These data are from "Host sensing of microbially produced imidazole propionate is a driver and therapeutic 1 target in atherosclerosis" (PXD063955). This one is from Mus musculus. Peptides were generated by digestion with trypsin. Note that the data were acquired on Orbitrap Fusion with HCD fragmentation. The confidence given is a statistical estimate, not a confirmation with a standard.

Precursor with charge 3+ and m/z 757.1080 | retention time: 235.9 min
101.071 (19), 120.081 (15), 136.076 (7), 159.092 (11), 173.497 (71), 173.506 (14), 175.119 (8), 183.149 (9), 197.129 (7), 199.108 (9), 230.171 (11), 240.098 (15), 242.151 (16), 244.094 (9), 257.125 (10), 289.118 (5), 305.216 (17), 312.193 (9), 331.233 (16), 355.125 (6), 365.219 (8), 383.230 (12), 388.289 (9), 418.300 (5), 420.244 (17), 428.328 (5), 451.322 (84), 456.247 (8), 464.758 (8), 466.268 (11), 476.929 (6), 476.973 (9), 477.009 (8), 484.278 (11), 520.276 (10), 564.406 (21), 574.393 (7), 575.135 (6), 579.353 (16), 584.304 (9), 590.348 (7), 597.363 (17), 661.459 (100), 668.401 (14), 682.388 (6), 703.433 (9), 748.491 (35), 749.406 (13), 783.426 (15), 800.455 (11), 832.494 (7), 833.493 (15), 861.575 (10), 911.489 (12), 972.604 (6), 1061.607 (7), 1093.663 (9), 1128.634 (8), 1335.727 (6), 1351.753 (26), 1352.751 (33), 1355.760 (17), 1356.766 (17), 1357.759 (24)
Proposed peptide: TPLATIADQQQLQLSPLK[TMTpro] (firm, 99%)
Matched intensity: 49%; Backbone bonds with an ion: 13 of 17; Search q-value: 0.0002; Source protein: Ribonucleoside-diphosphate reductase subunit M2 (Rrm2, P11157); Position in protein: 6-23; Taxon: Mus musculus; Neutral mass: 2268.302 Da; Residues whose order the peaks leave open: T1-P2, Q10-Q13
Peak assignments: 101.071 imm. Q; 199.108 b2; 242.151 QL internal; 244.094 DQ internal; 257.125 QQ internal; 305.216 intact tag; 312.193 b3; 331.233 y3++; 365.219 b4-H2O; 383.230 b4; 451.322 y1; 466.268 b5-H2O; 484.278 b5; 564.406 y2; 579.353 b6-H2O; 597.363 b6; 661.459 y3; 668.401 b7; 748.491 y4; 783.426 b8; 861.575 y5; 911.489 b9; 972.604 y6-NH3